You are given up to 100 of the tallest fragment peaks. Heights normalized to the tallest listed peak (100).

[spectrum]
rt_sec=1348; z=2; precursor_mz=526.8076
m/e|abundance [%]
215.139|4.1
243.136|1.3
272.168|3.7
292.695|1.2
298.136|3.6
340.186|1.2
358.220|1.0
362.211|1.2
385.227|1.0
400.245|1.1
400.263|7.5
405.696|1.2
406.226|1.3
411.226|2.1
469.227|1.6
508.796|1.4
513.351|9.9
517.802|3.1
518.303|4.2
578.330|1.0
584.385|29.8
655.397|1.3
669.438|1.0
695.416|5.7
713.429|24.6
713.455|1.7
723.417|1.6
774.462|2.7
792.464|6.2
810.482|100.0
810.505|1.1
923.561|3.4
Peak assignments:
mz,ion
810.482,y7
584.385,y5
713.429,y6
513.351,y4
400.263,y3
792.464,y7-H2O
695.416,y6-H2O
215.139,a2
272.168,y2
298.136,internal PEA
923.561,y8
517.802,parent-H2O 2+
469.227,b4
243.136,b2
292.695,y5 2+
340.186,b3
Best match: ELPEALKPR
Reliability: 99%
PTMs: none; Monoisotopic mass: 1051.6026 Da; Mass error: -1.8 ppm; Matched intensity: 89%; Backbone bonds with an ion: 7 of 8; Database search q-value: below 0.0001; Taxon: Caulobacter vibrioides

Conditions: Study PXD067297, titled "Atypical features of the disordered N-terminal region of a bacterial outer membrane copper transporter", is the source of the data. The sample comes from Caulobacter vibrioides NA1000. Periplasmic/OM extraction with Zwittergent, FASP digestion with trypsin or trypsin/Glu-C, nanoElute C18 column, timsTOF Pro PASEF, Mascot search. Sample conditions: strain: NA1000; medium: PYE. The protease used was trypsin. Spectrometer: timsTOF Pro.